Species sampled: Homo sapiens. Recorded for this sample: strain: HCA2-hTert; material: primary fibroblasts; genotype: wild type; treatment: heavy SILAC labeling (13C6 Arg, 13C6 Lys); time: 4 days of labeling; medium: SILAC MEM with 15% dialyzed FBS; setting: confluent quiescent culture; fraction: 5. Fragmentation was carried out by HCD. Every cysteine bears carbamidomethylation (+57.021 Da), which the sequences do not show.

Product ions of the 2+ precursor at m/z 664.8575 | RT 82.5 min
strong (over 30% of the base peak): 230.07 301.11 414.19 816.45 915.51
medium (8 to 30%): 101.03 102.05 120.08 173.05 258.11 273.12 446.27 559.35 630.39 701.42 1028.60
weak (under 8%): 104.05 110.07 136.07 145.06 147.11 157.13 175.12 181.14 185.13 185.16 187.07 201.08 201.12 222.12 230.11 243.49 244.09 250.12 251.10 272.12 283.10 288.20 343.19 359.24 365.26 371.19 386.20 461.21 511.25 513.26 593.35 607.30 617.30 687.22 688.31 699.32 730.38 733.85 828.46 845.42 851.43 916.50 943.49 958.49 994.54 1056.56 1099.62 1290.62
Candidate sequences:
1. (carb)-GEAIVDAALSALR [99%]
Chemical formula: C56H97N17O20
Theoretical neutral mass: 1327.7096 Da
Error: -6.9 ppm
Taxon: Homo sapiens
Neutral mass: 1327.700 Da
Order taken from the database: none
Ions assigned: 175.12 is y1, 288.20 is y2, 359.24 is y3, 446.27 is y4, 559.35 is y5, 630.39 is y6, 701.42 is y7, 816.45 is y8, 915.51 is y9, 1028.60 is y10, 1099.62 is y11, 101.03 is b1, 230.07 is b2, 301.11 is b3, 414.19 is b4, 513.26 is b5, 699.32 is b7, 283.10 is b3-H2O, 273.12 is a3, 386.20 is a4, 157.13 is int(AI-CO), 185.13 is int(AI), 187.07 is int(DA), 201.08 is int(EA), 201.12 is int(LS), 258.11 is int(DAA), 343.19 is int(AALS), 371.19 is int(DAAL), 102.05 is immonium E